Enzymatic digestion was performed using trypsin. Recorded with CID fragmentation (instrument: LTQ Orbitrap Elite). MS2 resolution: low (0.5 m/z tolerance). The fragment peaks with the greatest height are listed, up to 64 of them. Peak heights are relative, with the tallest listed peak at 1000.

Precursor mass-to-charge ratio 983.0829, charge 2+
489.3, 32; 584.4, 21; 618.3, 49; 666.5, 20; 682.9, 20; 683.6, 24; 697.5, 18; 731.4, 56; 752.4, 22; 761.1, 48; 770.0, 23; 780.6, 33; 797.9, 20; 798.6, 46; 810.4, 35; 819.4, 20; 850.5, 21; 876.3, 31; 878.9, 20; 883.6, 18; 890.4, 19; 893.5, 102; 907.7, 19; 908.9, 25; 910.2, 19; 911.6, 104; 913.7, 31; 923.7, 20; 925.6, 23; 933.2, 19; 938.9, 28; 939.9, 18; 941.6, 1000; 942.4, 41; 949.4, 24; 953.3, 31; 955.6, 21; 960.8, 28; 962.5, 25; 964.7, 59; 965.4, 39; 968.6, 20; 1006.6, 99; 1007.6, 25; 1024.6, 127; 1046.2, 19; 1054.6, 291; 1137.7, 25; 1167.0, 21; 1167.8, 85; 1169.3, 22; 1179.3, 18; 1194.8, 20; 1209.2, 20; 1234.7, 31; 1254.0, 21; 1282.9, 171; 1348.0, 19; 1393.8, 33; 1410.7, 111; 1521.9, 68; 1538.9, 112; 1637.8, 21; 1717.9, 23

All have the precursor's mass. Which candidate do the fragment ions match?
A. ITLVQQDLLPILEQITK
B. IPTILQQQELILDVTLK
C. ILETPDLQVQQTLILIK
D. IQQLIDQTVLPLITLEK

A, ITLVQQDLLPILEQITK.

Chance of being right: 99%
Peak labels: 489.3 = y4 | 618.3 = y5 | 731.4 = y6 | 941.6 = y8 | 1054.6 = y9 | 1167.8 = y10 | 584.4 = y10++ | 1282.9 = y11 | 1410.7 = y12 | 1538.9 = y13 | 770.0 = y13++ | 819.4 = y14++ | 798.6 = b7 | 911.6 = b8 | 1024.6 = b9 | 1234.7 = b11 | 1717.9 = b15 | 923.7 = y8-H2O | 1393.8 = y12-NH3 | 1521.9 = y13-NH3 | 666.5 = b6-NH3 | 780.6 = b7-H2O | 893.5 = b8-H2O | 1006.6 = b9-H2O | 942.4 = y8 M+1